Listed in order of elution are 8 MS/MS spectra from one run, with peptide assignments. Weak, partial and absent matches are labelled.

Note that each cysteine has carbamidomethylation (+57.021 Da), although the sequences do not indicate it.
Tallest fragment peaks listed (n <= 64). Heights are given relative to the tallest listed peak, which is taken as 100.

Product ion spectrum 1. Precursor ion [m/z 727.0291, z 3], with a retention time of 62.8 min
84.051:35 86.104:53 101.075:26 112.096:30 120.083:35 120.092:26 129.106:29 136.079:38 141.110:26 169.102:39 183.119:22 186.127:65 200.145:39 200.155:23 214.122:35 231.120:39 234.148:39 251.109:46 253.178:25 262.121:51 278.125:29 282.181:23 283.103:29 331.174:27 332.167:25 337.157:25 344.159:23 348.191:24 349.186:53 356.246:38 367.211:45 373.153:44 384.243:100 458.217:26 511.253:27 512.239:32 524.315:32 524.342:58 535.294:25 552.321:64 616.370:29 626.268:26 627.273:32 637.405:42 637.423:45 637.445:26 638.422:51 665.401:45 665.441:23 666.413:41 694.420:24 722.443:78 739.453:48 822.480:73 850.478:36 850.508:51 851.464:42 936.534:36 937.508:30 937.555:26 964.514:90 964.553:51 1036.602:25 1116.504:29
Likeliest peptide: NLRPAIGQNVEFNVDYN(+0.98)SK - weak / NLRPAIGQNVEFN(+0.98)VDYNSK - weak
Precursor neutral mass: 2178.065 Da
Peak assignments (best match):
84.051 35 ?
86.104 53 ?
101.075 26 Q immonium
112.096 30 ?
120.083 35 F immonium
120.092 26 ?
129.106 29 y1-H2O
136.079 38 Y immonium
141.110 26 ?
169.102 39 ?
183.119 22 ?
186.127 65 ?
200.145 39 a2
200.155 23 ?
214.122 35 ?
231.120 39 ?
234.148 39 y2
251.109 46 ?
253.178 25 ?
262.121 51 ?
278.125 29 ?
282.181 23 internal-PAI
283.103 29 ?
331.174 27 y3-H2O
332.167 25 ?
337.157 25 ?
344.159 23 ?
348.191 24 ?
349.186 53 y3
356.246 38 a3
367.211 45 b3-NH3
373.153 44 ?
384.243 100 b3
458.217 26 ?
511.253 27 ?
512.239 32 y4
524.315 32 ?
524.342 58 a5
535.294 25 b5-NH3
552.321 64 b5
616.370 29 ?
626.268 26 ?
627.273 32 y5
637.405 42 ?
637.423 45 a6
637.445 26 ?
638.422 51 ?
665.401 45 b6
665.441 23 ?
666.413 41 ?
694.420 24 ?
722.443 78 b7
739.453 48 ?
822.480 73 ?
850.478 36 b8
850.508 51 ?
851.464 42 ?
936.534 36 ?
937.508 30 ?
937.555 26 ?
964.514 90 b9
964.553 51 ?
1036.602 25 ?
1116.504 29 y9

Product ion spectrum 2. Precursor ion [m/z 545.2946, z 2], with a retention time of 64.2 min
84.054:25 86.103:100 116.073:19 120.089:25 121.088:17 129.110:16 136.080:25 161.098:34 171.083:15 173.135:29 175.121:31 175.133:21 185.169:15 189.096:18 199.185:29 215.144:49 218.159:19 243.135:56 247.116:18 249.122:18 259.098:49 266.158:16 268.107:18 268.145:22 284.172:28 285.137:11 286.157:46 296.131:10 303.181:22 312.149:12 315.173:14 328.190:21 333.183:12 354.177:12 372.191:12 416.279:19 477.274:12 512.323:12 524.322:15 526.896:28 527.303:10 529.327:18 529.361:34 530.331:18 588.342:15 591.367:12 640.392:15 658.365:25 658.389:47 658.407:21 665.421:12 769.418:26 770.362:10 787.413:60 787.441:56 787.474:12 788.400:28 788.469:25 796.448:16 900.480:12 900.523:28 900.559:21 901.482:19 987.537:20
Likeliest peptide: TSIEELIQR picked at isotope +1 - very strong
Elemental formula: C46H81N13O17; Matched intensity: 18%; Bond coverage: 5 of 8; Precursor neutral mass: 1088.575 Da (M+1 peak); Order not shown by the fragments: T1-S2, E5-I7
Peak assignments:
84.054 25 ?
86.103 100 ?
116.073 19 ?
120.089 25 ?
121.088 17 ?
129.110 16 ?
136.080 25 ?
161.098 34 ?
171.083 15 ?
173.135 29 ?
175.121 31 y1
175.133 21 ?
185.169 15 ?
189.096 18 ?
199.185 29 ?
215.144 49 ?
218.159 19 ?
243.135 56 ?
247.116 18 ?
249.122 18 ?
259.098 49 ?
266.158 16 ?
268.107 18 ?
268.145 22 ?
284.172 28 ?
285.137 11 ?
286.157 46 y2-NH3
296.131 10 ?
303.181 22 y2
312.149 12 ?
315.173 14 ?
328.190 21 ?
333.183 12 ?
354.177 12 ?
372.191 12 ?
416.279 19 ?
477.274 12 ?
512.323 12 y4-NH3
524.322 15 ?
526.896 28 ?
527.303 10 ?
529.327 18 ?
529.361 34 ?
530.331 18 ?
588.342 15 ?
591.367 12 ?
640.392 15 y5-H2O
658.365 25 ?
658.389 47 y5
658.407 21 ?
665.421 12 ?
769.418 26 y6-H2O
770.362 10 ?
787.413 60 ?
787.441 56 y6
787.474 12 ?
788.400 28 ?
788.469 25 ?
796.448 16 ?
900.480 12 ?
900.523 28 y7
900.559 21 ?
901.482 19 ?
987.537 20 ?

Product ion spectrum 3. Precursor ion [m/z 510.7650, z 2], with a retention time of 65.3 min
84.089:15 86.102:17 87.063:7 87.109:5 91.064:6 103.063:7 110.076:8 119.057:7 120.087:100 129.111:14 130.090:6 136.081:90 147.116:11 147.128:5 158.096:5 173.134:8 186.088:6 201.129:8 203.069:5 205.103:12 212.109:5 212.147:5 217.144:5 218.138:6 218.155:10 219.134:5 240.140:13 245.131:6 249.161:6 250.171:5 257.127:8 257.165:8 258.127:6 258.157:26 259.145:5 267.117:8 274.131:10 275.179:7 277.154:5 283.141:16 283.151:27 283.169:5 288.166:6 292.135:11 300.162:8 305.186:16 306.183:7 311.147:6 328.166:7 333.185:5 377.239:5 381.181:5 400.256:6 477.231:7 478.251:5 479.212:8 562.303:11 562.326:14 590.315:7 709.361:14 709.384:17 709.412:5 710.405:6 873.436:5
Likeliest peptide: FYFGSLSAK picked at isotope +1 - very strong
Elemental formula: C50H70N10O13; Matched intensity: 43%; Bond coverage: 5 of 8; Precursor neutral mass: 1019.515 Da (M+1 peak); Order not shown by the fragments: F1-Y2, G4-L6
Peak assignments:
84.089 15 ?
86.102 17 ?
87.063 7 ?
87.109 5 ?
91.064 6 ?
103.063 7 ?
110.076 8 ?
119.057 7 ?
120.087 100 a1
129.111 14 ?
130.090 6 y1-NH3
136.081 90 Y immonium
147.116 11 y1
147.128 5 ?
158.096 5 ?
173.134 8 ?
186.088 6 ?
201.129 8 y2-NH3
203.069 5 ?
205.103 12 ?
212.109 5 ?
212.147 5 ?
217.144 5 ?
218.138 6 ?
218.155 10 y2
219.134 5 ?
240.140 13 ?
245.131 6 ?
249.161 6 ?
250.171 5 ?
257.127 8 ?
257.165 8 ?
258.127 6 ?
258.157 26 ?
259.145 5 ?
267.117 8 ?
274.131 10 ?
275.179 7 ?
277.154 5 ?
283.141 16 a2
283.151 27 ?
283.169 5 ?
288.166 6 y3-NH3
292.135 11 ?
300.162 8 ?
305.186 16 y3
306.183 7 ?
311.147 6 b2
328.166 7 ?
333.185 5 ?
377.239 5 ?
381.181 5 ?
400.256 6 y4-H2O
477.231 7 ?
478.251 5 ?
479.212 8 ?
562.303 11 ?
562.326 14 y6
590.315 7 ?
709.361 14 ?
709.384 17 y7
709.412 5 ?
710.405 6 ?
873.436 5 b8

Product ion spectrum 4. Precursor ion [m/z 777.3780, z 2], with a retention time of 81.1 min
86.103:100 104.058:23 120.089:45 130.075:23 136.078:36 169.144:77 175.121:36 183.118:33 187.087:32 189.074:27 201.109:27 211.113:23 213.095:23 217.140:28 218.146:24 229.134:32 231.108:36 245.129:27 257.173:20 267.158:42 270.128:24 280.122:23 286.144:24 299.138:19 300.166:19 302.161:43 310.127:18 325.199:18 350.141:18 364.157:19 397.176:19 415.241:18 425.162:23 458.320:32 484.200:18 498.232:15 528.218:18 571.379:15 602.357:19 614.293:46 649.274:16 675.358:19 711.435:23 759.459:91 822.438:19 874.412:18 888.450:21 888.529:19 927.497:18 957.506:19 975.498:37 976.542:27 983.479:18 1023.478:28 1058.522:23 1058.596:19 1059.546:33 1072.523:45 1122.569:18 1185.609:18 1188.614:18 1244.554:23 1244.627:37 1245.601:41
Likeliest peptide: LMGEM(+15.99)SEGMILAVR picked at isotope +1 - very strong
Elemental formula: C64H113N17O21S3; Matched intensity: 23%; Bond coverage: 9 of 13; Taxon: Helicobacter pylori; Precursor neutral mass: 1552.741 Da (M+1 peak); Order not shown by the fragments: L1-M2, G8-M9, L11-V13
Peak assignments:
86.103 100 ?
104.058 23 ?
120.089 45 ?
130.075 23 ?
136.078 36 ?
169.144 77 ?
175.121 36 y1
183.118 33 ?
187.087 32 ?
189.074 27 ?
201.109 27 ?
211.113 23 ?
213.095 23 ?
217.140 28 a2
218.146 24 ?
229.134 32 ?
231.108 36 ?
245.129 27 b2
257.173 20 ?
267.158 42 ?
270.128 24 ?
280.122 23 ?
286.144 24 ?
299.138 19 ?
300.166 19 ?
302.161 43 b3
310.127 18 ?
325.199 18 ?
350.141 18 ?
364.157 19 ?
397.176 19 ?
415.241 18 internal-GMIL
425.162 23 ?
458.320 32 y4
484.200 18 ?
498.232 15 ?
528.218 18 ?
571.379 15 y5
602.357 19 ?
614.293 46 ?
649.274 16 ?
675.358 19 ?
711.435 23 ?
759.459 91 y7
822.438 19 ?
874.412 18 ?
888.450 21 ?
888.529 19 y8
927.497 18 ?
957.506 19 y9-H2O
975.498 37 y9
976.542 27 ?
983.479 18 ?
1023.478 28 ?
1058.522 23 ?
1058.596 19 ?
1059.546 33 ?
1072.523 45 ?
1122.569 18 y10
1185.609 18 ?
1188.614 18 ?
1244.554 23 ?
1244.627 37 y12-CH4SO
1245.601 41 ?

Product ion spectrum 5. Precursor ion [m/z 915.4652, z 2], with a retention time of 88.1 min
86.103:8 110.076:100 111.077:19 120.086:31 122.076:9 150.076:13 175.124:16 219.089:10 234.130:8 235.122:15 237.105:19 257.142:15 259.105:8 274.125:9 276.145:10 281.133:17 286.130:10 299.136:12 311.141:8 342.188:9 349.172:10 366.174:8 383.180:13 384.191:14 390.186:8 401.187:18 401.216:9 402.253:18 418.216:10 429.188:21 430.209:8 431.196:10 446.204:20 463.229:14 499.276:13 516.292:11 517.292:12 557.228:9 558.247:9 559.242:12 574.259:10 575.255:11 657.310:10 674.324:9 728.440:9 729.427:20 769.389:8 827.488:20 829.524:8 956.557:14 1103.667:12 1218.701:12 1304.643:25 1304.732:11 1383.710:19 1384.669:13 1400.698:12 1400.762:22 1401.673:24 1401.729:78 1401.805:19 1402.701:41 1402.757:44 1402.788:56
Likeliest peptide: GSFHPSNFQ(+0.98)VLVNGGIR - moderate / GSFHPSNFQVLVN(+0.98)GGIR - very weak
Precursor neutral mass: 1828.916 Da
Peak assignments (best match):
86.103 8 ?
110.076 100 ?
111.077 19 ?
120.086 31 ?
122.076 9 ?
150.076 13 ?
175.124 16 y1
219.089 10 ?
234.130 8 ?
235.122 15 ?
237.105 19 ?
257.142 15 ?
259.105 8 ?
274.125 9 b3-H2O
276.145 10 ?
281.133 17 ?
286.130 10 ?
299.136 12 internal-PSN
311.141 8 ?
342.188 9 ?
349.172 10 ?
366.174 8 ?
383.180 13 ?
384.191 14 ?
390.186 8 ?
401.187 18 ?
401.216 9 ?
402.253 18 y4
418.216 10 ?
429.188 21 b4
430.209 8 ?
431.196 10 ?
446.204 20 internal-PSNF
463.229 14 ?
499.276 13 y5-NH3
516.292 11 y5
517.292 12 ?
557.228 9 ?
558.247 9 ?
559.242 12 ?
574.259 10 ?
575.255 11 internal-PSNFQ(+0.98)
657.310 10 ?
674.324 9 internal-PSNFQ(+0.98)V
728.440 9 y7
729.427 20 ?
769.389 8 ?
827.488 20 y8
829.524 8 ?
956.557 14 y9
1103.667 12 y10
1218.701 12 ?
1304.643 25 ?
1304.732 11 y12
1383.710 19 y13-H2O
1384.669 13 y13-NH3
1400.698 12 ?
1400.762 22 ?
1401.673 24 ?
1401.729 78 y13
1401.805 19 ?
1402.701 41 ?
1402.757 44 ?
1402.788 56 ?

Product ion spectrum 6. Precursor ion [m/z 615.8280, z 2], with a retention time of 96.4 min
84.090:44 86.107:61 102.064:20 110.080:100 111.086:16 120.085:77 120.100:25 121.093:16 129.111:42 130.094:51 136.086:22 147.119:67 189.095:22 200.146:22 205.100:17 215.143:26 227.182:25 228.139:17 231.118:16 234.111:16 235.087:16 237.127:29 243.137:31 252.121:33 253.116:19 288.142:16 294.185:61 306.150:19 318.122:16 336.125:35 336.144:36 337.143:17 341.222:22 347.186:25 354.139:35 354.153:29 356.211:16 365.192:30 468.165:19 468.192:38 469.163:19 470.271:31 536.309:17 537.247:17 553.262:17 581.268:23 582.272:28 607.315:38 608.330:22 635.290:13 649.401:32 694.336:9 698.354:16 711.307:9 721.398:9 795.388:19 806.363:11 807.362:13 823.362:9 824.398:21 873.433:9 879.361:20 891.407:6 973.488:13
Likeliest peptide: SEHNILEIFK picked at isotope +1 - very strong
Elemental formula: C56H88N14O17; Matched intensity: 19%; Bond coverage: 6 of 9; Taxon: Helicobacter pylori; Precursor neutral mass: 1229.641 Da (M+1 peak); Order not shown by the fragments: S1-H3, F9-K10
Peak assignments:
84.090 44 ?
86.107 61 ?
102.064 20 ?
110.080 100 ?
111.086 16 ?
120.085 77 ?
120.100 25 ?
121.093 16 ?
129.111 42 ?
130.094 51 ?
136.086 22 ?
147.119 67 ?
189.095 22 ?
200.146 22 ?
205.100 17 ?
215.143 26 ?
227.182 25 ?
228.139 17 ?
231.118 16 ?
234.111 16 ?
235.087 16 ?
237.127 29 ?
243.137 31 ?
252.121 33 ?
253.116 19 ?
288.142 16 ?
294.185 61 y2
306.150 19 ?
318.122 16 ?
336.125 35 b3-H2O
336.144 36 ?
337.143 17 ?
341.222 22 ?
347.186 25 ?
354.139 35 b3
354.153 29 ?
356.211 16 ?
365.192 30 ?
468.165 19 ?
468.192 38 b4
469.163 19 ?
470.271 31 ?
536.309 17 y4
537.247 17 ?
553.262 17 ?
581.268 23 b5
582.272 28 b5+i
607.315 38 ?
608.330 22 ?
635.290 13 ?
649.401 32 y5
694.336 9 b6
698.354 16 ?
711.307 9 ?
721.398 9 ?
795.388 19 ?
806.363 11 b7-NH3
807.362 13 b7-NH3+i
823.362 9 b7
824.398 21 ?
873.433 9 ?
879.361 20 ?
891.407 6 ?
973.488 13 ?

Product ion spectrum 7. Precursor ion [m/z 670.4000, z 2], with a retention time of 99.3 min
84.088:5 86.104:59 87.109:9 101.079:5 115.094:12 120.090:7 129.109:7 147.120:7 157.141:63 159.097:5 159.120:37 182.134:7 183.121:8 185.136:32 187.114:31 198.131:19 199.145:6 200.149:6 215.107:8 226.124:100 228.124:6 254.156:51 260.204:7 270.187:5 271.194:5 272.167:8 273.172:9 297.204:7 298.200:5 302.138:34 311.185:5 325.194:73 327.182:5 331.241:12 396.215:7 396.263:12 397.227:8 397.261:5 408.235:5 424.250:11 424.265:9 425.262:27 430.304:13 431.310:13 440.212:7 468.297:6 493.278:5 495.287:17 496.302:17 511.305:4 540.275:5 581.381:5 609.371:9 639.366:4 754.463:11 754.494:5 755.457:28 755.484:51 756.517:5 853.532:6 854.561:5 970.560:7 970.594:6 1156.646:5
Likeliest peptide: AISVDVPQ(+0.98)VVALK - weak / AISVDVPQVVALK picked at isotope +1 - very weak
Taxon: Helicobacter pylori; Precursor neutral mass: 1338.785 Da
Peak assignments (best match):
84.088 5 ?
86.104 59 ?
87.109 9 ?
101.079 5 ?
115.094 12 ?
120.090 7 ?
129.109 7 ?
147.120 7 y1
157.141 63 a2
159.097 5 ?
159.120 37 ?
182.134 7 ?
183.121 8 ?
185.136 32 b2
187.114 31 ?
198.131 19 ?
199.145 6 ?
200.149 6 ?
215.107 8 ?
226.124 100 ?
228.124 6 ?
254.156 51 b3-H2O
260.204 7 y2
270.187 5 ?
271.194 5 ?
272.167 8 b3
273.172 9 ?
297.204 7 ?
298.200 5 ?
302.138 34 ?
311.185 5 ?
325.194 73 ?
327.182 5 ?
331.241 12 y3
396.215 7 ?
396.263 12 ?
397.227 8 ?
397.261 5 ?
408.235 5 ?
424.250 11 ?
424.265 9 ?
425.262 27 ?
430.304 13 y4
431.310 13 ?
440.212 7 ?
468.297 6 ?
493.278 5 ?
495.287 17 ?
496.302 17 ?
511.305 4 ?
540.275 5 ?
581.381 5 ?
609.371 9 ?
639.366 4 ?
754.463 11 ?
754.494 5 ?
755.457 28 y7
755.484 51 ?
756.517 5 ?
853.532 6 ?
854.561 5 y8
970.560 7 ?
970.594 6 ?
1156.646 5 ?

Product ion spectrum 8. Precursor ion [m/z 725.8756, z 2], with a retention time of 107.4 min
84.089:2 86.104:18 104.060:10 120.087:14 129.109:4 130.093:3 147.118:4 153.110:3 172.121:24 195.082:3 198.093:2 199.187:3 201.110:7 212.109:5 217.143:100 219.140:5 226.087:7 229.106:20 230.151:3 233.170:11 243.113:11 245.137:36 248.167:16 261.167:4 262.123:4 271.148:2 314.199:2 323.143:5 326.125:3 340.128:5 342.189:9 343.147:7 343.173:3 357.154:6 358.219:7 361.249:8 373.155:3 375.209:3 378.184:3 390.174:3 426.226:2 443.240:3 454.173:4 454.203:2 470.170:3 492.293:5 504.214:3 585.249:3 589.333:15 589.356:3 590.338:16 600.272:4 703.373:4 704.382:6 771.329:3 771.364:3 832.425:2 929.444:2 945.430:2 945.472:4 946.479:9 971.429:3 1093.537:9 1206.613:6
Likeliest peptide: MILFNQN(+0.98)PMITK - moderate / MILFNQ(+0.98)NPMITK - very weak
Precursor neutral mass: 1449.737 Da
Peak assignments (best match):
84.089 2 ?
86.104 18 ?
104.060 10 ?
120.087 14 ?
129.109 4 ?
130.093 3 y1-NH3
147.118 4 y1
153.110 3 ?
172.121 24 ?
195.082 3 ?
198.093 2 ?
199.187 3 ?
201.110 7 internal-PM-CO
212.109 5 ?
217.143 100 a2
219.140 5 ?
226.087 7 ?
229.106 20 internal-PM
230.151 3 y2-H2O
233.170 11 internal-LF-CO
243.113 11 internal-NQ
245.137 36 b2
248.167 16 y2
261.167 4 internal-LF
262.123 4 internal-FN
271.148 2 ?
314.199 2 ?
323.143 5 ?
326.125 3 ?
340.128 5 ?
342.189 9 internal-PMI
343.147 7 ?
343.173 3 ?
357.154 6 ?
358.219 7 b3
361.249 8 y3
373.155 3 ?
375.209 3 internal-LFN
378.184 3 ?
390.174 3 ?
426.226 2 ?
443.240 3 internal-PMIT
454.173 4 ?
454.203 2 ?
470.170 3 ?
492.293 5 y4
504.214 3 ?
585.249 3 ?
589.333 15 y5
589.356 3 ?
590.338 16 ?
600.272 4 ?
703.373 4 ?
704.382 6 y6
771.329 3 ?
771.364 3 ?
832.425 2 y7
929.444 2 y8-NH3
945.430 2 ?
945.472 4 ?
946.479 9 y8
971.429 3 ?
1093.537 9 y9
1206.613 6 y10

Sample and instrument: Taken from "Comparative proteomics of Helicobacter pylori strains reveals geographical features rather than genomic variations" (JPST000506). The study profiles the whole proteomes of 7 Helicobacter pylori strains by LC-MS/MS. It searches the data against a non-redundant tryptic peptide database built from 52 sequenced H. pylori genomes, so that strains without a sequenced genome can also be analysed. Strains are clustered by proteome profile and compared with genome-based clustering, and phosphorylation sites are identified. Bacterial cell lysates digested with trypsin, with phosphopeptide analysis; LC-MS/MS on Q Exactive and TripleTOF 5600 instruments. Recorded for this sample: organism: Helicobacter pylori. Proteolysis: trypsin.